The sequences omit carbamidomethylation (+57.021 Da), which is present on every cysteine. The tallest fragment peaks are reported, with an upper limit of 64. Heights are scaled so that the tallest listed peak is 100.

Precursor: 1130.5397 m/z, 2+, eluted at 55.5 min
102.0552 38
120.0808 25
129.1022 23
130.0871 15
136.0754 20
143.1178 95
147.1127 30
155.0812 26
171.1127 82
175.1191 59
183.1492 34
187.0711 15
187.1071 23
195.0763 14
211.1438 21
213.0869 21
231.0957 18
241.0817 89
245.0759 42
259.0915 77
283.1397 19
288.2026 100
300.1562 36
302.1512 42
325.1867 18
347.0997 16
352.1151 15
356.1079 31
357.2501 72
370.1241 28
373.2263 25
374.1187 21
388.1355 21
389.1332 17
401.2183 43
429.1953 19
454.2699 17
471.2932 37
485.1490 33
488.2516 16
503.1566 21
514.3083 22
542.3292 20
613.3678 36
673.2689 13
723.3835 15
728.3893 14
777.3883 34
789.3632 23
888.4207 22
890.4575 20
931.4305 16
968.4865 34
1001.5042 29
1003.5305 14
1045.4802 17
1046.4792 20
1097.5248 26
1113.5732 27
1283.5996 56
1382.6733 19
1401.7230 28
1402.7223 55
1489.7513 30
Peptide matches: {"GIEEEDVSPGFVLCDAANPIK": "99%"}
Modified residues: only the fixed ones | Precursor mass error: -3.6 ppm | Matched intensity: 45% | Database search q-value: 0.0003 | Source protein: Elongation factor 1 alpha-like factor (eRF3, P91944) | Location: 491-511 | Species: Drosophila melanogaster | Neutral mass: 2259.065 Da | Order not fixed by the main ion series: G1-I2, E5-D6, V7-S8, P9-V12, P19-I20
Peaks accounted for: Imm-E at 102.0552 | Imm-F at 120.0808 | y1-H2O at 129.1022 | y1-NH3 at 130.0871 | a2 at 143.1178 | y1 at 147.1127 | b2 at 171.1127 | int(ANP) at 283.1397 | b3 at 300.1562 | int(PGF) at 302.1512 | int(NPI) at 325.1867 | int(CDA) at 347.0997 | int(EED-H2O) at 356.1079 | y3 at 357.2501 | int(EEE-H2O) at 370.1241 | int(EED) at 374.1187 | int(EEE) at 388.1355 | int(PGFV) at 401.2183 | b4 at 429.1953 | y4-NH3 at 454.2699 | y4 at 471.2932 | y5 at 542.3292 | y6 at 613.3678 | b6 at 673.2689 | y7 at 728.3893 | y8 at 888.4207 | y9 at 1001.5042 | y19²⁺ at 1045.4802 | y13 at 1401.7230

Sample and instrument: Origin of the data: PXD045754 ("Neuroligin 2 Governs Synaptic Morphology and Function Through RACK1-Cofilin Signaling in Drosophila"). The analysed material came from Drosophila melanogaster. The study asks how Drosophila Neuroligin 2 (DNlg2) controls F-actin assembly at the neuromuscular junction. Mass spectrometry was used to find DNlg2-interacting proteins. One experiment used GFP-Trap pull-down of EGFP-tagged DNlg2 against a GFP-only control. The other used GST pull-downs of the extracellular and intracellular DNlg2 fragments incubated with adult fly head lysate. Conditions of this sample: extract: affinity pull-down. Enzyme used for proteolysis: trypsin. MS2 spectra: HCD, acquired on Q Exactive.